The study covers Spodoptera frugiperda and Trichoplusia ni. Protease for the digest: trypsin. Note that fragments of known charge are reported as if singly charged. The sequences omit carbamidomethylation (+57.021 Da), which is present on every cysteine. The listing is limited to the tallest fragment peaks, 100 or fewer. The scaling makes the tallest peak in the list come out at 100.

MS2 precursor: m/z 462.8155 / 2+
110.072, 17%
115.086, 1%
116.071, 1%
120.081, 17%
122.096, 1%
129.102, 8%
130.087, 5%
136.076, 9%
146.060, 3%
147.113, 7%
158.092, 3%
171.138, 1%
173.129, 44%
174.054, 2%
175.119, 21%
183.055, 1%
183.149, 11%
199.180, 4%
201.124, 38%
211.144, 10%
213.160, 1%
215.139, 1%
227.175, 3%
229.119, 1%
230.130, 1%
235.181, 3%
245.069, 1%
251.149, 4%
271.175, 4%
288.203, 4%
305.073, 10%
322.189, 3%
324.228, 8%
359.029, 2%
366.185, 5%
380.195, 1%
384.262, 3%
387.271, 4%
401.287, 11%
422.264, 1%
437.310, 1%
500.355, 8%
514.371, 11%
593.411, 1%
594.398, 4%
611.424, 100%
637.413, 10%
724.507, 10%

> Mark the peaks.
  175.119 y1
  288.203 y2
  401.287 y3
  514.371 y4
  611.424 y5
  724.507 y6
  201.124 b2
  158.092 y1-NH3
  271.175 y2-NH3
  384.262 y3-NH3
  594.398 y5-NH3
  173.129 a2
  183.149 int IP-CO
  199.180 int LI-CO
  211.144 int IP
  227.175 int LI
  324.228 int LIP
  437.310 int LIPL

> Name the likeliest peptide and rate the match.
SLIPLLLR
Match confidence: secure, 99%
Other candidates: -